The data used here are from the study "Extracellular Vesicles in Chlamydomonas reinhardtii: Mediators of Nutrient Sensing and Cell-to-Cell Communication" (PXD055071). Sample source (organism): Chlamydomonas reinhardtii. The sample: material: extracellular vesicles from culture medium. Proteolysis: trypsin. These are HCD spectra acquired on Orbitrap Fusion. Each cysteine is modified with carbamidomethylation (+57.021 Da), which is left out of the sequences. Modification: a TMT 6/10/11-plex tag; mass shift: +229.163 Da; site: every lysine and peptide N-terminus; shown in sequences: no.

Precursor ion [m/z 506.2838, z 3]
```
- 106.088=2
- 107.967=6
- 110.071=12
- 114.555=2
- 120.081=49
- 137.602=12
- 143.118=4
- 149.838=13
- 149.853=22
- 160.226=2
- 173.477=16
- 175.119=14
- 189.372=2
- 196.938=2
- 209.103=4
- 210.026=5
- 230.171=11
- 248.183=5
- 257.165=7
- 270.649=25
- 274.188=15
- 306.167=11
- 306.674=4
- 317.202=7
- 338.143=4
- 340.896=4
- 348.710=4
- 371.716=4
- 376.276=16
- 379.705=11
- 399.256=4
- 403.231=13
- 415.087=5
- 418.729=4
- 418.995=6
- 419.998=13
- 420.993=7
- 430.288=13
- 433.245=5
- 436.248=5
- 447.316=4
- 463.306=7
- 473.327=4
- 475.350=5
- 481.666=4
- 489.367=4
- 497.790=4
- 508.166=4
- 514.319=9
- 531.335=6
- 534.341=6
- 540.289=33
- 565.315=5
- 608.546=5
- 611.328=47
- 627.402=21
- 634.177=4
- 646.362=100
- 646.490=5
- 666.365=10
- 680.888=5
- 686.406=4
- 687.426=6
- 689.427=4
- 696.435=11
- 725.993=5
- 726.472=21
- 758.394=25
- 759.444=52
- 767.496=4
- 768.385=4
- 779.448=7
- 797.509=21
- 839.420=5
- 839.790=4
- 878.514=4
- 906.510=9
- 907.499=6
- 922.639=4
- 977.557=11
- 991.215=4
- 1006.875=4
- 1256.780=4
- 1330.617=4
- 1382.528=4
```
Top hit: SITDLFAHEVR
Probability: 99%
Chemical formula: C65[13C]4H110N17[15N]O20; Error: +3.1 ppm; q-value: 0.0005; Organism: Chlamydomonas reinhardtii; Precursor neutral mass: 1515.830 Da; Order not shown by the fragments: none
Fragment matches: y1 +R at 175.119 | y2 +V at 274.188 | y3 +E at 403.231 | y4 +H at 540.289 | y4^2 at 270.649 | y5 +A at 611.328 | y5^2 at 306.167 | y6 +F at 758.394 | y6^2 at 379.705 | y7^2 +L at 436.248 | b1 +S at 317.202 | b2 +I at 430.288 | b3 +T at 531.335 | b4 +D at 646.362 | b5 +L at 759.444 | b6 +F at 906.510 | b7 +A at 977.557 | y2-17 at 257.165 | internal AH at 209.103 | Imm-H at 110.071 | Imm-F at 120.081 | whole tag at 230.171